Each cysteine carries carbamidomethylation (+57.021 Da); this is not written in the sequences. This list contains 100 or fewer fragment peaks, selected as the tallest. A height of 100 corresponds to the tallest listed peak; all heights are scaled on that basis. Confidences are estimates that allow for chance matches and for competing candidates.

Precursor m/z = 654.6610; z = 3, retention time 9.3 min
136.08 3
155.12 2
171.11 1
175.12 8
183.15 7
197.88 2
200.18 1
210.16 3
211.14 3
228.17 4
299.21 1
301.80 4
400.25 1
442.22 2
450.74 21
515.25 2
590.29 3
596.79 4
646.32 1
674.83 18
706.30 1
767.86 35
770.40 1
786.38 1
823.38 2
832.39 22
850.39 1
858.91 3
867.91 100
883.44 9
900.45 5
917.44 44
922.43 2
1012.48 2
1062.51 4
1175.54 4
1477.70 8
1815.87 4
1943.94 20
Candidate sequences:
* KVAEGEGVYEPGRGTQER [99%]
PTMs: none | Molecular formula: C82H132N26O30 | Theoretical neutral mass: 1960.9603 Da | Precursor mass error: +0.5 ppm | From protein: TPR repeat-containing protein (SMACR_07281, A0A8S8ZLY3) | Protein positions: 855-872 | Measured neutral mass: 1960.961 Da | Stretches of unproven order: P11-R13, G14-E17
Peak assignments:
- y16 2+, 867.91
- y17 2+, 917.44
- y14 2+, 767.86
- y15 2+, 832.39
- y8 2+, 450.74
- y12 2+, 674.83
- y8-NH3, 883.44
- y1, 175.12
- y13, 1477.70
- y8, 900.45
- b10, 1062.51
- y10 2+, 596.79
- y10-NH3, 1175.54
- y17-H2O, 1815.87
- b2, 228.17
- b2-NH3, 211.14
- y16-H2O 2+, 858.91
- Imm-Y, 136.08
- b2-H2O, 210.16
- y5, 590.29
- y9-NH3, 1012.48
- y15-H2O 2+, 823.38
- y9 2+, 515.25
- y8-NH3 2+, 442.22
- int. VA, 171.11
- b3, 299.21
- y11 2+, 646.32
- b8, 770.40
- y7-NH3, 786.38
- a2, 200.18

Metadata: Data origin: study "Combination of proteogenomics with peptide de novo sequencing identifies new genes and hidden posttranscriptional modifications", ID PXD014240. Source species: Sordaria macrospora. Sample conditions: strain: R19027 (wild type); genotype: wild type; genome: PRJNA391581; material: mycelium; time: 7 days; medium: BMM liquid medium; method: trypsin digestion, pH 8. Proteolysis: trypsin.